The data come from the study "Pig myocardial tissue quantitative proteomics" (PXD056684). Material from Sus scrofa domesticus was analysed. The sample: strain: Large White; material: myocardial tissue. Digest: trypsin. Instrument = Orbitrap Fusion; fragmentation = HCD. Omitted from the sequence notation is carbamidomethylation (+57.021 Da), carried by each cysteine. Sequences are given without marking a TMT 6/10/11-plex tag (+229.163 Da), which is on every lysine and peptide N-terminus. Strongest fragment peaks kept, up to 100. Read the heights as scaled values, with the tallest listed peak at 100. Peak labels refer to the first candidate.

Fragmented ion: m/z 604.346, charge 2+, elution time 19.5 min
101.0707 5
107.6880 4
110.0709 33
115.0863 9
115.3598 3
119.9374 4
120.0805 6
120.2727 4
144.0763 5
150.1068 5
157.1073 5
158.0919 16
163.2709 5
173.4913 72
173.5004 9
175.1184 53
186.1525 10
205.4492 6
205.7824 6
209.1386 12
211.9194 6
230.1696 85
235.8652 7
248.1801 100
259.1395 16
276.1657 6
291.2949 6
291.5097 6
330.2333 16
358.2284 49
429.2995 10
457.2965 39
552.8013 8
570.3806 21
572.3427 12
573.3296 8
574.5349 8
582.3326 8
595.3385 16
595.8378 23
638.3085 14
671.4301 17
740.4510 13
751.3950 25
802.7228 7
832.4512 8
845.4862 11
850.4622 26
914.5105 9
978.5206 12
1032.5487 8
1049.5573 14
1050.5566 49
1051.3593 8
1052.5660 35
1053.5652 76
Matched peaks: y(1) +R at 175.1184; y(2) +T at 276.1657; y(6) at 638.3085; y(7) +I at 751.3950; y(8) +V at 850.4622; b(1) +Q at 358.2284; b(2) +V at 457.2965; b(3) +I at 570.3806; b(4) +T at 671.4301; b(6) +SS at 845.4862; y(1)-H2O at 157.1073; y(1)-NH3 at 158.0919; y(2)-NH3 at 259.1395; y(8)-H2O at 832.4512; b(5)-H2O at 740.4510; b(7)-H2O at 914.5105; a(1) at 330.2333; a(2) at 429.2995; prec-H2O²⁺ at 595.3385; prec-NH3²⁺ at 595.8378; Imm-Q at 101.0707; cleaved tag at 230.1696
Leading candidate: QVITSSSTR
Reliability: almost certain, 99%
PTMs: only the fixed ones
Formula: C47[13C]4H91N14[15N]O18
Calculated mass: 1206.6771 Da
Share of listed intensity explained: 46%
Backbone bonds with an ion: 7 of 8
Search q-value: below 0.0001
Measured neutral mass: 1206.677 Da
Order not fixed by the main ion series: none